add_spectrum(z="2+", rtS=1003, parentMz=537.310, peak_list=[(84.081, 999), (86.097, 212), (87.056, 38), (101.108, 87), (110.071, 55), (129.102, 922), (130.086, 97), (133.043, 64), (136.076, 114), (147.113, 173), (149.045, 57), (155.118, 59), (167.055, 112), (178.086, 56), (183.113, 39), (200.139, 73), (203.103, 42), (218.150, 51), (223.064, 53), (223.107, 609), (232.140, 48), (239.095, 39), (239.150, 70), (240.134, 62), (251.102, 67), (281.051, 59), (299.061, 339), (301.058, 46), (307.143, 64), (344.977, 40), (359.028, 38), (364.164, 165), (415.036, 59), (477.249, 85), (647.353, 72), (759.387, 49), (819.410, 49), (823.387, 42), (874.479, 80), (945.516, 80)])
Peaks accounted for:
m/z 147.113: y1
m/z 307.143: y2
m/z 364.164: y3
m/z 477.249: y4
m/z 647.353: y6
m/z 874.479: y9
m/z 945.516: y10
m/z 200.139: b2
m/z 129.102: y1-H2O
m/z 130.086: y1-NH3
m/z 183.113: b2-NH3
m/z 239.150: b3-H2O
m/z 240.134: b3-NH3
m/z 101.108: a1
m/z 84.081: Imm-K-NH3
m/z 86.097: Imm-L/I
m/z 133.043: Imm-C(cam)
Proposed sequence: KAGGIGIIGC[Carbamidomethyl]K
Estimated probability: 99%
Modifications: carbamidomethylation on C10
Elemental formula: C46H84N14O13S
Matched intensity: 61%
Bonds covered: 7 of 10
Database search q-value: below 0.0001
Organism: Aliivibrio salmonicida

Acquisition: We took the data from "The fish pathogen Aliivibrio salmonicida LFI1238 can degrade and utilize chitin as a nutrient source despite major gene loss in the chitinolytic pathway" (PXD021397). Material from Aliivibrio salmonicida LFI1238 was analysed. Sample conditions: strain: LFI1238; medium: minimal medium with 1% beta-chitin as sole carbon source; time: mid-exponential phase. The proteins had been digested by trypsin. The instrument was Q Exactive, and the fragmentation method was HCD.